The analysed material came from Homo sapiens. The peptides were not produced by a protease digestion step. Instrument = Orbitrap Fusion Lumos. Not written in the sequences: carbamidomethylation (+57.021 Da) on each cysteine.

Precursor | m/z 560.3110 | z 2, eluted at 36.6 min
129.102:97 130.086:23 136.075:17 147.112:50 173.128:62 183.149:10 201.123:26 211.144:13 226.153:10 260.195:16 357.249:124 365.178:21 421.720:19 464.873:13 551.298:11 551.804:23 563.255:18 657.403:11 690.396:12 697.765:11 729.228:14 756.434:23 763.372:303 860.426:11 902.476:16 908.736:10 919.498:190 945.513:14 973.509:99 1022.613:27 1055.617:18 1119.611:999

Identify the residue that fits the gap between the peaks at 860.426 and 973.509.
The interval measures 113.083 and matches leucine or isoleucine (L/I), residue mass 113.084.

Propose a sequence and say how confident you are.
* SIYQRDPLK (high)

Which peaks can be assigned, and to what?
129.102 is y1-H2O | 130.086 is y1-NH3 | 136.075 is immonium Y | 147.112 is y1 | 173.128 is a2 | 183.149 is PL-CO internal | 201.123 is b2 | 211.144 is PL internal | 260.195 is y2 | 357.249 is y3 | 563.255 is YQRD internal | 756.434 is y6 | 763.372 is b6 | 860.426 is b7 | 902.476 is y7-NH3 | 919.498 is y7 | 945.513 is a8 | 973.509 is b8 | 1119.611 is precursor

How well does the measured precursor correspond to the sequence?
The calculated m/z comes out at 560.3115, for an error of -0.9 ppm.

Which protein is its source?
Signal transducer and activator of transcription 6 (STAT6, P42226), residues 86 to 94.